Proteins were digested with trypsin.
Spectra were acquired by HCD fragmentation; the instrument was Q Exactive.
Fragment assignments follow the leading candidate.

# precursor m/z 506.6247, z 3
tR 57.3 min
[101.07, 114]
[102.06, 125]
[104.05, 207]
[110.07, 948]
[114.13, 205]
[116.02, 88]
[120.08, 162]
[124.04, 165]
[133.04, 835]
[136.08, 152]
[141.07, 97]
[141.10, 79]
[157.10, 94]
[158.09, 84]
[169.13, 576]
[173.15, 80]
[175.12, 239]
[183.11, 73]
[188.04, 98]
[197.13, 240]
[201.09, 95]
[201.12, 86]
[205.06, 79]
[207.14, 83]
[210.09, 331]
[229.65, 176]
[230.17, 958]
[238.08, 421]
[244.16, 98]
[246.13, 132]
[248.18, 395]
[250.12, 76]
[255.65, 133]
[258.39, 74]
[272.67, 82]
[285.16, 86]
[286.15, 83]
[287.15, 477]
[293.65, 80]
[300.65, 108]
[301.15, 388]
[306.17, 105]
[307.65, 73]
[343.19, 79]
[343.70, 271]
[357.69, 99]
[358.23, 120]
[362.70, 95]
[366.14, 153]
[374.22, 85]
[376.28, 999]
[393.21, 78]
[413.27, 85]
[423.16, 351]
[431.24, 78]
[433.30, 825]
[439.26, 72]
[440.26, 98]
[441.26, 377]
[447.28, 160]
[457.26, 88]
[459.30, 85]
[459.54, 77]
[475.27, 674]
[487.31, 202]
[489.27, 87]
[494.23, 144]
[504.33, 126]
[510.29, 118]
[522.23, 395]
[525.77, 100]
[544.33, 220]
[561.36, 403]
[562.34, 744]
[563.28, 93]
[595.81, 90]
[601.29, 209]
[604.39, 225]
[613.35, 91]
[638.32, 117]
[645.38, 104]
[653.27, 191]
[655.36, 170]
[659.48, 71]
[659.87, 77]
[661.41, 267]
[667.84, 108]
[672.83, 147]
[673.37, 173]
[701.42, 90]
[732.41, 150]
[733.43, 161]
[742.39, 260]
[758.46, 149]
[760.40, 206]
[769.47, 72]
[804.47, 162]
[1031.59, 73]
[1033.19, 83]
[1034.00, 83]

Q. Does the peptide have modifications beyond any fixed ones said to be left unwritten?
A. Yes, it carries a TMT 6/10/11-plex tag on the N-terminus and a TMT 6/10/11-plex tag on K11.

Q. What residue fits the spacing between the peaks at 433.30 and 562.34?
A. It works out to 129.04, which fits glutamate (E) (residue mass 129.04).

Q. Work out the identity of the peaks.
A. y1 376.28 | y2 433.30 | y3 562.34 | y4 661.41 | y5 758.46 | b2 374.22 | b3 475.27 | b5 673.37 | b6 760.40 | y3-H2O 544.33 | y3-H2O++ 272.67 | b3-H2O 457.26 | b5-H2O 655.36 | b6-H2O 742.39 | a3 447.28 | a5 645.38 | a6 732.41 | imm. E 102.06 | cleaved tag 230.17

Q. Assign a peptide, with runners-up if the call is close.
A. [+229.1629]-SGTPTSPVEGK[+229.1629] (prob. 0.99)